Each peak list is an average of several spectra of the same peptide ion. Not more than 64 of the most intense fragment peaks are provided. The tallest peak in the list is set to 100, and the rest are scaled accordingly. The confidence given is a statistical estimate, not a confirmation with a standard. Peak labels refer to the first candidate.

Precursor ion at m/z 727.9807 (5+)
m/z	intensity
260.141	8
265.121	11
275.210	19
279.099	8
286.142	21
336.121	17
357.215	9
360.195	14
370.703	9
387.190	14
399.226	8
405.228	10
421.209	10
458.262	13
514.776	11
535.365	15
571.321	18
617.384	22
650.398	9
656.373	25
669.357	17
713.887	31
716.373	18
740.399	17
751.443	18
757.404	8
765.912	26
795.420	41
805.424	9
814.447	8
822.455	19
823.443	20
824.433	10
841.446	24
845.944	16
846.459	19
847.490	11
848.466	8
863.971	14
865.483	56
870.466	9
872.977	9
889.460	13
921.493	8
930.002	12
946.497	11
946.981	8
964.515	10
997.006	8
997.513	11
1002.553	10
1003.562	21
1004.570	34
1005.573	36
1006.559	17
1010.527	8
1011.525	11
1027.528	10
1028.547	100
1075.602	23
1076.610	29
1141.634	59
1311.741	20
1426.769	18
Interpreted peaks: 265.121 [int(TY)] | 275.210 [y2] | 279.099 [int(YD)] | 286.142 [int(DGL)] | 336.121 [int(YDG)] | 357.215 [b3] | 370.703 [b7^2+] | 399.226 [int(DGLL)] | 405.228 [int(PVHA)] | 458.262 [b4] | 514.776 [y8^2+] | 535.365 [y4] | 571.321 [y9^2+] | 617.384 [int(PVHAVI)] | 650.398 [y5] | 656.373 [y11^2+] | 669.357 [b6] | 713.887 [y12^2+] | 716.373 [b13^2+] | 740.399 [b7] | 751.443 [y6] | 757.404 [b14-NH3^2+] | 765.912 [b14^2+] | 795.420 [y13^2+] | 822.455 [b15^2+] | 823.443 [b8-H2O] | 824.433 [b8-H2O isotope] | 841.446 [b8] | 845.944 [y14^2+] | 846.459 [y14^2+ isotope] | 863.971 [b16-H2O^2+] | 865.483 [y7] | 870.466 [y23^3+] | 872.977 [b16^2+] | 889.460 [y15^2+] | 921.493 [b17-NH3^2+] | 930.002 [b17^2+] | 964.515 [b18-H2O^2+] | 997.006 [y17^2+] | 997.513 [y17^2+ isotope] | 1011.525 [y8-NH3] | 1027.528 [b9] | 1028.547 [y8] | 1141.634 [y9] | 1311.741 [y11] | 1426.769 [y12]
Candidate: VKETPNATWPVHAVITNSTYDGLLYNTDFIKK
Confidence: 99%
Alternative assignments: -
Matched intensity: 76%; Cleavages seen: 22 of 31; Protein: Inducible lysine decarboxylase (cadA, P0A9H3); Residues: 289-320; Protein's organism: Escherichia coli; Order not shown by the fragments: V1-E3, P5-N6, P10-A13, G22-L23, F29-I30

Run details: This one is from Escherichia coli. The peptide ions were fragmented by HCD.